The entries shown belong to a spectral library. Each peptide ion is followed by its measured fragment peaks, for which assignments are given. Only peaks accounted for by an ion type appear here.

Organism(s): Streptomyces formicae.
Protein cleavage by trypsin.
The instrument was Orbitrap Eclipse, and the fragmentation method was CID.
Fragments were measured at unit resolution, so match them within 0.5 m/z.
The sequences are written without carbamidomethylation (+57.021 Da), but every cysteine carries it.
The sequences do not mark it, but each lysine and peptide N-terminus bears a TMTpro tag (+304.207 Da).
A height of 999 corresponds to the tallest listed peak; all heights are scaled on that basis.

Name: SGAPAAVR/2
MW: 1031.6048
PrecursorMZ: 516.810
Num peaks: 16
175.10 285 y1+
328.16 141 y3-NH3+
345.19 28 y3+
392.23 236 b1+
449.31 117 b2+
492.35 185 a3+
496.23 119 y5-NH3+
507.86 569 precursor-H2O++
513.33 95 y5+
520.30 205 b3+
641.35 273 y7+
688.43 336 b5+
759.44 757 b6+
830.51 46 a7+
858.47 999 b7+
859.39 61 b7+ iso1
Certainty: almost certain, 99%

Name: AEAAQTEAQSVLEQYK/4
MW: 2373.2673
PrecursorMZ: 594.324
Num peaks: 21
436.21 59 y4++
451.35 999 y1+
452.30 95 y1+ iso1
539.02 535 b8++
542.24 576 y6++
576.26 186 b3+
585.98 89 y7++
614.35 540 y2+
615.36 77 y2+ iso1
646.32 141 b10++
649.90 206 y8++
685.39 271 y9++
686.83 422 b11-H2O++
695.82 98 b11++
742.35 73 y3+
749.96 156 y10++
752.39 148 b12++
775.41 88 b5+
800.41 179 y11++
816.91 133 b13++
880.89 66 b14++
Certainty: almost certain, 99%

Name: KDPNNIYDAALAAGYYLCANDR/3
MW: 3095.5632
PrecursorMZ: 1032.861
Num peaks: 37
426.82 304 b2++
589.27 135 b5++
635.27 121 y5+
645.97 225 b6++
727.39 123 b7++
748.38 156 y6+
749.40 68 y6+ iso1
784.92 519 b8++
820.67 617 b9++
852.59 211 b2+
855.94 999 b10++
911.40 295 y7+
912.51 952 b11++
948.02 868 b12++
983.54 591 b13++
1012.01 271 b14++
1074.51 215 y8+
1075.51 93 y8+ iso1
1093.58 150 b15++
1131.51 905 y9+
1132.51 318 y9+ iso1
1175.00 186 b16++
1202.54 775 y10+
1203.51 309 y10+ iso1
1232.11 138 b17++
1273.56 716 y11+
1274.53 287 y11+ iso1
1386.64 334 y12+
1387.62 156 y12+ iso1
1457.68 180 y13+
1458.69 93 y13+ iso1
1462.18 111 b21++
1528.65 245 y14+
1529.71 158 y14+ iso1
1643.72 105 y15+
1806.78 94 y16+
1807.77 71 y16+ iso1
Certainty: almost certain, 99%

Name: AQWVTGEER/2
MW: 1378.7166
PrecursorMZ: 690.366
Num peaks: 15
304.20 153 y2+
376.24 101 b1+
504.33 111 b2+
662.40 105 a3+
672.23 224 b3-H2O+ or y6-H2O+
681.51 999 precursor-H2O++
789.47 208 b4+
876.42 85 y7+
890.64 175 b5+
929.42 305 b6-H2O+
986.43 96 y8-H2O+
987.50 245 y8-NH3+
1004.48 143 y8+
1076.57 377 b7+
1205.61 150 b8+
Certainty: almost certain, 99%

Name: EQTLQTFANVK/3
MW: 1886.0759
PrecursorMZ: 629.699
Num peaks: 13
451.37 999 y1+
452.24 270 y1+ iso1
550.36 175 y2+
556.29 166 y7++
567.80 316 b7-H2O++
577.29 160 b7++
612.27 434 b8++
664.44 232 y3+
665.51 100 y3+ iso1
718.86 641 b10++
735.53 117 y4+
736.49 59 y4+ iso1
904.49 74 b5+
Certainty: almost certain, 99%

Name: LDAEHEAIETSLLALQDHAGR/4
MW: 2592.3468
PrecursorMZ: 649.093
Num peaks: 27
398.71 205 y7++
434.29 249 y8++
435.73 661 b5++
440.25 350 y4+
500.18 999 b6++
533.35 702 b2+
535.79 841 b7++
555.31 514 y5+
576.38 381 a3+
592.36 810 b8++
656.81 250 b9++
683.32 798 y6+
684.23 284 y6+ iso1
705.87 334 y13++
707.31 228 b10++
715.46 438 b4-H2O+
733.48 771 b4+
750.83 219 b11++
762.36 417 y14++
796.43 625 y7+
797.92 678 y15++
862.43 626 y16++
863.92 549 b13++
867.46 750 y8+
868.47 194 y8+ iso1
899.42 426 b14++
980.50 231 y9+
Certainty: highly likely, 85%
Also possible: LGEEHEAIETSLLALQDHAGR (less likely, 15%)